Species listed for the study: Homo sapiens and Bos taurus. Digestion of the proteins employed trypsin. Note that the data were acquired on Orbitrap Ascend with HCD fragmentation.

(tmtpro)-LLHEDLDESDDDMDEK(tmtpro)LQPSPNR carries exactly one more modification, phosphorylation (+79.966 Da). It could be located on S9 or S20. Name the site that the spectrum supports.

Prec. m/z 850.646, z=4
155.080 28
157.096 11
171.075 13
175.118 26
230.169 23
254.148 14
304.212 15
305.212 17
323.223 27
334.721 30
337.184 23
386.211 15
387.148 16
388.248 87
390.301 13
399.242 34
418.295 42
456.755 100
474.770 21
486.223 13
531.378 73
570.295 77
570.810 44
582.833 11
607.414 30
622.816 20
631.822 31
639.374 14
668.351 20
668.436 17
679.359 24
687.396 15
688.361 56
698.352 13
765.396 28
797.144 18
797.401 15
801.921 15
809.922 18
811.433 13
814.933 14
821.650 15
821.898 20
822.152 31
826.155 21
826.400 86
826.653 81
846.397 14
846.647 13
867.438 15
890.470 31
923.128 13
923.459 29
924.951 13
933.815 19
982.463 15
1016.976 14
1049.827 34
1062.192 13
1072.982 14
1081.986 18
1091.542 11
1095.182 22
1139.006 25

Putting the modification on S9 matches y5 at 570.295, y11 2+ at 809.922 and y14 2+ at 982.463; putting it on S20 does not. Answer: S9 ((tmtpro)-LLHEDLDES(ph)DDDMDEK(tmtpro)LQPSPNR).

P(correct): 99%
Matched peaks: b5 2+ (456.76); y5 (570.30); b2 (531.38); b7 2+ (570.81); b1 (418.30); b4 2+ (399.24); b3 2+ (334.72); y1 (175.12); y17-H3PO4 2+ (1139.01); prec-H3PO4 4+ (826.16); y11 2+ (809.92); b3 (668.44); tag ion (305.21); y14 2+ (982.46); y12 2+ (867.44); y3 (386.21); y15-H3PO4 2+ (1016.98); prec-NH3 4+ (846.40); y7 (811.43); y13 2+ (924.95); prec-NH3 4+ isotope (846.65); a1 (390.30); y6 (698.35)